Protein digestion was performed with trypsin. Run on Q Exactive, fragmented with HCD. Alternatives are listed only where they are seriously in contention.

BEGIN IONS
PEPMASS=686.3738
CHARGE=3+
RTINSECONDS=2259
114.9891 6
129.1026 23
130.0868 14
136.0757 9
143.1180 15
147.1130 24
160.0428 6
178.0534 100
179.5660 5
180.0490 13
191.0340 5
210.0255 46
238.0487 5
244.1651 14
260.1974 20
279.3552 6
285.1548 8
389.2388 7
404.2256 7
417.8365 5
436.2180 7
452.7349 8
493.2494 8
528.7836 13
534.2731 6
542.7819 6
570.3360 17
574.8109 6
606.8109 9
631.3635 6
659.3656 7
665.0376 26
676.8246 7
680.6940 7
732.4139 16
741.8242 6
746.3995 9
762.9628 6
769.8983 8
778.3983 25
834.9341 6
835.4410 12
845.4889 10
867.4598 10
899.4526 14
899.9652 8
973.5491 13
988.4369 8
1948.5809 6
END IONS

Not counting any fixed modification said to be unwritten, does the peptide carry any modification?
Yes, record oxidation on M8.

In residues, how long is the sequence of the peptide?
Peptide length = 18 residues.

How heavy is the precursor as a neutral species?
2056.100 Da, calculated as (m/z − 1.00728) × 3.

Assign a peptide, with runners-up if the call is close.
VRGEKPGM(ox)NVQLTEIEIK
Conf.: 98%
Runners-up: nothing close

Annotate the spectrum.
ion	m/z
y1-H2O	129.1026
y1-NH3	130.0868
y1	147.1130
y2	260.1974
y3	389.2388
b8++	436.2180
b9++	493.2494
b10-NH3++	534.2731
b10++	542.7819
b5	570.3360
b11++	606.8109
y5	631.3635
precursor-CH4SO+++	665.0376
precursor-NH3+++	680.6940
y6	732.4139
b14-NH3++	769.8983
b14++	778.3983
b15++	834.9341
y7	845.4889
b16++	899.4526
y8	973.5491

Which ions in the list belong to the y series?
y1, y2, y3, y5, y6, y7 and y8.

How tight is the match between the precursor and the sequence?
Theoretical m/z 686.3735; mass error +0.4 ppm.